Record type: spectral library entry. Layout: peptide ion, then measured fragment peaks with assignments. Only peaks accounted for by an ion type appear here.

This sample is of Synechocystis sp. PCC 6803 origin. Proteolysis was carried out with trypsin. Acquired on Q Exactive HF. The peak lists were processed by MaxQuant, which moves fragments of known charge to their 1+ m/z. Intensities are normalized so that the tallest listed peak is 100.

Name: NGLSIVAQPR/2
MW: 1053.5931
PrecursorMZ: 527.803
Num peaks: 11
144.076 8 a2
172.071 70 b2
255.145 10 y2-NH3
268.129 11 b3-NH3
272.171 15 y2
285.155 29 b3
354.176 11 b4-H2O
471.266 27 y4
570.335 56 y5
683.418 27 y6
770.451 100 y7
Probability correct: 0.99

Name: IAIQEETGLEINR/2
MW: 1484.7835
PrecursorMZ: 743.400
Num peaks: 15
101.071 6 immonium Q
157.133 19 a2
185.128 33 b2
298.212 17 b3
371.192 6 int. IQE
402.245 10 y3
442.229 9 int. AIQE
531.287 18 y4
585.791 12 y10-H2O²⁺
701.393 31 y6
802.439 33 y7
931.482 44 y8
1060.524 100 y9
1171.555 13 y10-NH3
1188.578 53 y10
Probability correct: 0.99

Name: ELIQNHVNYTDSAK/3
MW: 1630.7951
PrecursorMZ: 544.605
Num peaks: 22
101.071 18 immonium Q
102.055 15 a1
110.072 38 immonium H
129.102 100 y1-H2O
130.086 29 y1-NH3
136.076 80 immonium Y
147.113 69 y1
201.123 6 y2-NH3
215.139 72 a2
218.149 6 y2
225.123 26 b2-H2O
243.133 11 b2
305.181 28 y3
351.177 12 int. NHV
420.208 7 y4
521.256 18 y5
684.319 15 y6
717.373 6 b6-H2O
798.362 58 y7
897.429 35 y8
1034.490 9 y9
1259.565 37 y11-NH3
Probability correct: 0.99

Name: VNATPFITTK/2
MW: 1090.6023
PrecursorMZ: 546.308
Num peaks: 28
120.081 3 immonium F
129.102 6 y1-H2O
147.113 6 y1
158.092 5 int. NA-CO
173.092 7 int. AT
186.087 6 int. NA
186.124 7 a2
197.092 21 b2-NH3
214.118 61 b2
217.134 3 int. PF-CO
245.128 12 int. PF
248.161 3 y2
285.155 22 b3
346.176 4 int. TPF
349.207 21 y3
358.211 8 int. PFI
368.192 4 b4-H2O
369.176 4 b4-NH3
395.229 3 y7-H2O²⁺
459.260 4 int. TPFI
462.292 7 y4
560.308 3 int. PFITT
609.360 4 y5
688.402 5 y6-H2O
706.413 100 y6
789.448 2 y7-H2O
878.496 41 y8
992.539 24 y9
Probability correct: 0.99

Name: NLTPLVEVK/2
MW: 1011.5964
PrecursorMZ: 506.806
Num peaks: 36
102.055 4 immonium E
129.102 7 y1-H2O
130.086 4 y1-NH3
147.113 11 y1
171.113 4 int. TP-CO
183.149 6 int. PL-CO
187.144 1 int. LT-CO
199.107 2 int. TP
200.139 100 a2
201.123 1 int. VE-CO
211.107 13 b2-NH3
211.144 13 int. PL
213.160 2 int. LV
215.139 5 int. LT
228.134 54 b2
228.171 2 y2-H2O
229.118 2 int. VE
246.181 16 y2
310.212 9 int. PLV
312.155 8 b3-NH3
312.191 4 int. LTP
328.187 3 int. VEV
329.181 16 b3
357.212 8 y3-H2O
375.223 10 y3
411.259 7 int. TPLV
439.254 31 int. PLVE
474.292 13 y4
522.292 4 b5-NH3
538.323 13 int. PLVEV
587.375 9 y5
621.360 2 b6-NH3
666.416 2 y6-H2O
684.428 93 y6
767.465 2 y7-H2O
785.476 58 y7
Probability correct: 0.99